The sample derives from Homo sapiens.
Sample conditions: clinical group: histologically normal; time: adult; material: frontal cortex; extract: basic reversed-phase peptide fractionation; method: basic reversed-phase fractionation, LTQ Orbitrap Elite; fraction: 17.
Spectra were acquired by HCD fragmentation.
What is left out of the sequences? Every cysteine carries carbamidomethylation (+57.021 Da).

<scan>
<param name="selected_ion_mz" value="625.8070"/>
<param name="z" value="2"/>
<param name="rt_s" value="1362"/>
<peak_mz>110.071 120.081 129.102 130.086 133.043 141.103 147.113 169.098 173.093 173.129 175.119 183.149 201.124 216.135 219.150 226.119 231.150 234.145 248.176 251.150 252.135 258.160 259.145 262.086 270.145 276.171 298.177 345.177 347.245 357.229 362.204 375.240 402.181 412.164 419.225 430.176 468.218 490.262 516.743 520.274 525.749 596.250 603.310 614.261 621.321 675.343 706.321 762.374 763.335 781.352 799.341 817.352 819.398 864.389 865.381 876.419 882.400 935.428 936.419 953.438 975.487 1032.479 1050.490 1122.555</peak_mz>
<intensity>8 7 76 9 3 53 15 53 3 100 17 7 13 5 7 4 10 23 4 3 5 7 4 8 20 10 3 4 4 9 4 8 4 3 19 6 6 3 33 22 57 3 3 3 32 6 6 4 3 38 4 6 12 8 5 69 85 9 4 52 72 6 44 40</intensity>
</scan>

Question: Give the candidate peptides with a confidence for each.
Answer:
1. SLPATCTTGQSK - 99%

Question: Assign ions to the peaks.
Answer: y1 147.11, y2 234.15, y3 362.20, y4 419.23, y5 520.27, y6 621.32, y7 781.35, y8 882.40, y9 953.44, y10 1050.49, y10(2+) 525.75, b2 201.12, b3 298.18, y1-18 129.10, y1-17 130.09, y2-18 216.14, y3-17 345.18, y6-18 603.31, y7-18 763.34, y8-18 864.39, y8-17 865.38, y9-18 935.43, y9-17 936.42, y9-18(2+) 468.22, y10-18 1032.48, y10-18(2+) 516.74, a2 173.13, int(PA-28) 141.10, int(PA) 169.10, int(AT) 173.09, int(PAT-18) 252.14, int(TC) 262.09, int(PAT) 270.15, int(PATC) 430.18, immonium C(cam) 133.04

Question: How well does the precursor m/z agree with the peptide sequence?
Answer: The calculated value is m/z 625.8059, and the resulting error is +1.8 ppm.